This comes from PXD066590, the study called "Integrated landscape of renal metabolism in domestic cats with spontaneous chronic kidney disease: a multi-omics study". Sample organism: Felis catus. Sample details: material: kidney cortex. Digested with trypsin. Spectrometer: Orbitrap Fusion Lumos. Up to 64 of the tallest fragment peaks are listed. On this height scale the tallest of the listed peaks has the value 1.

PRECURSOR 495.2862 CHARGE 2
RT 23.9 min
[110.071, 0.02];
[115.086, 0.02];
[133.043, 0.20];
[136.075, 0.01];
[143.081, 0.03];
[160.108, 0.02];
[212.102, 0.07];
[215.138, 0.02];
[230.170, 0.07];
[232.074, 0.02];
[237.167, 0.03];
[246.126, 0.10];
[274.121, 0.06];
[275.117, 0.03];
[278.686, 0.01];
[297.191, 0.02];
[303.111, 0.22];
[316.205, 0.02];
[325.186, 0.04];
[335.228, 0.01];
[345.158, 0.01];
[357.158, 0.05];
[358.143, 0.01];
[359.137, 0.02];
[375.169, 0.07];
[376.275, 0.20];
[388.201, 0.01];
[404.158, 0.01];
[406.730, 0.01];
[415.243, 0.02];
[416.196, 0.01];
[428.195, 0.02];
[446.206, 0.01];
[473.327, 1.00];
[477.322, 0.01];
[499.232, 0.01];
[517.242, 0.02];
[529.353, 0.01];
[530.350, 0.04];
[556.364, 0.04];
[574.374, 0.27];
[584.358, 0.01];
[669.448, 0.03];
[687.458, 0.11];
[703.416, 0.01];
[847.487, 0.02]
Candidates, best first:
1) AAC[+57.0215]LTPK[+229.1629] (0.98)
PTMs: carbamidomethylation on C3 and a TMT 6/10/11-plex tag on K7 | Formula: C40[13C]4H77N10[15N]O12S | Monoisotopic mass: 988.5578 Da | Mass error: +0.0 ppm | Explained intensity: 87% | Residues the ladder does not order: none
Peaks accounted for: [(115.086, "a2"), (133.043, "immonium C(cam)"), (143.081, "b2"), (215.138, "internal LT"), (230.170, "cleaved tag"), (232.074, "internal AC[+57.0215]"), (246.126, "internal C[+57.0215]L-CO"), (274.121, "internal C[+57.0215]L"), (275.117, "a3"), (303.111, "b3"), (335.228, "y4-H2O++"), (345.158, "internal AC[+57.0215]L"), (357.158, "internal C[+57.0215]LT-H2O"), (375.169, "internal C[+57.0215]LT"), (376.275, "y1"), (388.201, "a4"), (415.243, "y5-H2O++"), (416.196, "b4"), (446.206, "internal AC[+57.0215]LT"), (473.327, "y2"), (499.232, "b5-H2O"), (517.242, "b5"), (556.364, "y3-H2O"), (574.374, "y3"), (669.448, "y4-H2O"), (687.458, "y4"), (847.487, "y5")]